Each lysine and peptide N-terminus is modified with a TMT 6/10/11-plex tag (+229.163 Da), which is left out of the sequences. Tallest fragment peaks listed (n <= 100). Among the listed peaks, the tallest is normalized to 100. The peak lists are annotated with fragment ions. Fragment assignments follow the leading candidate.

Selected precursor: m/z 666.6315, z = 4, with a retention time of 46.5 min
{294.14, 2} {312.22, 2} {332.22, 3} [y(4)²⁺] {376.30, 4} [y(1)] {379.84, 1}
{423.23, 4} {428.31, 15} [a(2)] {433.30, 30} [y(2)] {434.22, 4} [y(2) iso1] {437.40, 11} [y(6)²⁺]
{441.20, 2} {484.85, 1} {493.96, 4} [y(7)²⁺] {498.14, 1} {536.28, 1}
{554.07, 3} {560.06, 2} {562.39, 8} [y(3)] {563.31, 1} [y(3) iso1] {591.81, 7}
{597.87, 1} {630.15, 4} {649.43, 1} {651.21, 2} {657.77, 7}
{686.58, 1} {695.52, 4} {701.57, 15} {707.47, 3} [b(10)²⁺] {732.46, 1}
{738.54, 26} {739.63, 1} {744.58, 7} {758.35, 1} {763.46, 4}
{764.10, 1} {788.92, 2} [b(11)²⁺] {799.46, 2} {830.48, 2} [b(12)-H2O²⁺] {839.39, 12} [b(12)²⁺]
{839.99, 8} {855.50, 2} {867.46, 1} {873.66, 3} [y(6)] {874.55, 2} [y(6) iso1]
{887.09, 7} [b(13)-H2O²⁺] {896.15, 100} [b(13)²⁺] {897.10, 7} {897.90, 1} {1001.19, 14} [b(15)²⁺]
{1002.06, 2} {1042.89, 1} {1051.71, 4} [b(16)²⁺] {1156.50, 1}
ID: LIDEVIEDTRYTLPLTEGK (99%)
Modified residues: only the fixed ones | Theoretical neutral mass: 2662.4835 Da | Error: +5.0 ppm | Share of listed intensity explained: 63% | From protein: Myoferlin (MYOF, Q9NZM1) | Taxon: Homo sapiens | Observed mass: 2662.497 Da | Order not fixed by the main ion series: L1-R10, P14-L15

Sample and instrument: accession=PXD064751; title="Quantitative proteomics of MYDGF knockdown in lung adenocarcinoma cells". Species of origin: Homo sapiens. Proteins were subjected to digestion with trypsin. Instrument used: Orbitrap Fusion Lumos. Fragmentation used: CID. Low-resolution MS/MS; allow 0.5 m/z on fragment masses.